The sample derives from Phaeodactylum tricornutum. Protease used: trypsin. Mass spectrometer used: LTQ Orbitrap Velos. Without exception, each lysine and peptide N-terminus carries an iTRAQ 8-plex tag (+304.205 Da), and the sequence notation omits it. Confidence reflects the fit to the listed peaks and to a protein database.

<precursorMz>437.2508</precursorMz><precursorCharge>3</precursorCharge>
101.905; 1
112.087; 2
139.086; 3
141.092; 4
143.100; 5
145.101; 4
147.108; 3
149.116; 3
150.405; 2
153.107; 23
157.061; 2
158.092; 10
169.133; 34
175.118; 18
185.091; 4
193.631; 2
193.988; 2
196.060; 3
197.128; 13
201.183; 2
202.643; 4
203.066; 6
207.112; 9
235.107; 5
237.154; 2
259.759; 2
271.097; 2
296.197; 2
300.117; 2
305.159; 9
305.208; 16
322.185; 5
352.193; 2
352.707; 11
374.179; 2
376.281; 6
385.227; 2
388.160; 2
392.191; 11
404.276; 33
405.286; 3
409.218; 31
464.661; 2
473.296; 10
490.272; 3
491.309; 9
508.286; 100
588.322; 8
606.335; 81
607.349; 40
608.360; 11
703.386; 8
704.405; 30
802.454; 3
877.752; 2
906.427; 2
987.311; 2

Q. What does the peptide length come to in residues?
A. 9 residues long.

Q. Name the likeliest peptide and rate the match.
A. VSDPVVSFR
Confidence: 99%

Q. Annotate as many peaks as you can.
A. {"imm. R-NH3": 112.087, "y1-NH3": 158.092, "internal PV-CO": 169.133, "y1": 175.118, "internal PV": 197.128, "internal SD": 203.066, "internal SF-CO": 207.112, "internal SF": 235.107, "internal PVV": 296.197, "internal SDP": 300.117, "y2-NH3": 305.159, "intact tag": 305.208, "y2": 322.185, "y6²⁺": 352.707, "a1": 376.281, "y3-NH3": 392.191, "b1": 404.276, "y3": 409.218, "b2-H2O": 473.296, "y4-H2O": 490.272, "b2": 491.309, "y4": 508.286, "b3-H2O": 588.322, "b3": 606.335, "y5": 607.349, "b4": 703.386, "y6": 704.405, "b5": 802.454}

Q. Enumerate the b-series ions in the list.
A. b1, b2, b3, b4 and b5.